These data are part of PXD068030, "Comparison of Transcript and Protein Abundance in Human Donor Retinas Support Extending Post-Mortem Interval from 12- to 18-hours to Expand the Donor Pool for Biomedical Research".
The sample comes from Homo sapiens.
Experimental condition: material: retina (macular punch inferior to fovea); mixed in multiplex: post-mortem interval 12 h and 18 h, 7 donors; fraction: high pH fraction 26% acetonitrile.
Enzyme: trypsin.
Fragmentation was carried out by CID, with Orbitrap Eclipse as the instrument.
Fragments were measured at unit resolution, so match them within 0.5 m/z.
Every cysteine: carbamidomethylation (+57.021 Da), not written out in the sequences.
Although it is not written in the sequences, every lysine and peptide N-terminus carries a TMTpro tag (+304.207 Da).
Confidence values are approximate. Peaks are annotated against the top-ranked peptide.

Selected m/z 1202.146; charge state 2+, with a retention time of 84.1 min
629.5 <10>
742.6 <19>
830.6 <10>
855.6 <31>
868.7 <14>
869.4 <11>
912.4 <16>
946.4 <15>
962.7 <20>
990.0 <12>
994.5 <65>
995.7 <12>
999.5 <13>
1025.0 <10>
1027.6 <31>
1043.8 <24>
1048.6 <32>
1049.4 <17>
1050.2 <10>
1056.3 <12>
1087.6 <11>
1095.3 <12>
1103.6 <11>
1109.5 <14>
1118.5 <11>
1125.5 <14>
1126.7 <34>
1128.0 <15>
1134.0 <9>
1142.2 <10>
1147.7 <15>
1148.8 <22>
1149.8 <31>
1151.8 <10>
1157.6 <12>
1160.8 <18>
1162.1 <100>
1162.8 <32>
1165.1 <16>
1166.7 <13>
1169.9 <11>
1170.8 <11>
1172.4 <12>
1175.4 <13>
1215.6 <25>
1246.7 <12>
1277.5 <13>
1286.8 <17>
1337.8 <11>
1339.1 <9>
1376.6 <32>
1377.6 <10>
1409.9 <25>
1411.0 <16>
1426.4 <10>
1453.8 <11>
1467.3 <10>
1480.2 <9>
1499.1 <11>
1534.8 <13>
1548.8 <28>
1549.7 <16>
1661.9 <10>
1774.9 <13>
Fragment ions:
y9: 994.5
y10 +N[Deamidated]: 1109.5
y13 +VAP: 1376.6
y15 +GD: 1548.8
y16 +L: 1661.9
y17 +L: 1774.9
b4: 629.5
b5 +L: 742.6
b6 +L: 855.6
b8 +GD: 1027.6
b9 +V: 1126.7
b12 +APN[Deamidated]: 1409.9
y13 iso1: 1377.6
b12 iso1: 1411.0
y15 iso1: 1549.7
Putative IDs:
1. PGGLLLGDVAPN[Deamidated]FEANTTVGR (85%)
2. something unlisted (15%)
Chemical formula: C100[13C]7H172N26[15N]2O34
Monoisotopic mass: 2402.2766 Da
Matched intensity: 31%
Bond coverage: 7 of 20
Protein: Peroxiredoxin-6 (PRDX6, P30041)
Protein positions: 2-22
Protein's organism: Homo sapiens